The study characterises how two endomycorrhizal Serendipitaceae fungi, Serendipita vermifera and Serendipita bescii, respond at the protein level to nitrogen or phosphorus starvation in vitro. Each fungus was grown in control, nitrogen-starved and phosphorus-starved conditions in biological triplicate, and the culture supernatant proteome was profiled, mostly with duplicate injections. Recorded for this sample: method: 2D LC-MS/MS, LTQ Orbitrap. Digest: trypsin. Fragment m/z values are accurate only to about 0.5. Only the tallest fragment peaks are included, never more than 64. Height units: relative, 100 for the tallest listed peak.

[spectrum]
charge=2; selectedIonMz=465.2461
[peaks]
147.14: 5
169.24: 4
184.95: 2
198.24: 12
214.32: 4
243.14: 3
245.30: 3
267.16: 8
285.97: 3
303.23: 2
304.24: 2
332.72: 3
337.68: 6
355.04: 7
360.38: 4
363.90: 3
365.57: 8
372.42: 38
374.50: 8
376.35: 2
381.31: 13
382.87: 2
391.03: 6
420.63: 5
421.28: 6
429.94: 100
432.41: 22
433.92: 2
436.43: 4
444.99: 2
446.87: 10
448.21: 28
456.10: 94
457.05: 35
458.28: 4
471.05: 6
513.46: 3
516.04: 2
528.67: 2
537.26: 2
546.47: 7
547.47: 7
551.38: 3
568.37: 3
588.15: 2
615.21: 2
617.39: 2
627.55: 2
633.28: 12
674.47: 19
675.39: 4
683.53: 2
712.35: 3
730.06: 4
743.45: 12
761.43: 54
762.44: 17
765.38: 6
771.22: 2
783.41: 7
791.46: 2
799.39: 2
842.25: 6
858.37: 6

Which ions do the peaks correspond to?
147.14 (y1) | 432.41 (y3) | 546.47 (y4) | 674.47 (y6) | 761.43 (y7) | 381.31 (y7++) | 858.37 (y8) | 429.94 (y8++) | 169.24 (b2) | 783.41 (b8) | 743.45 (y7-H2O) | 372.42 (y7-H2O++) | 765.38 (b8-H2O) | 456.10 (prec-H2O++) | 675.39 (y6 isotope) | 762.44 (y7 isotope)

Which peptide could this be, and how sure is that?
APSGANWVK (near certain)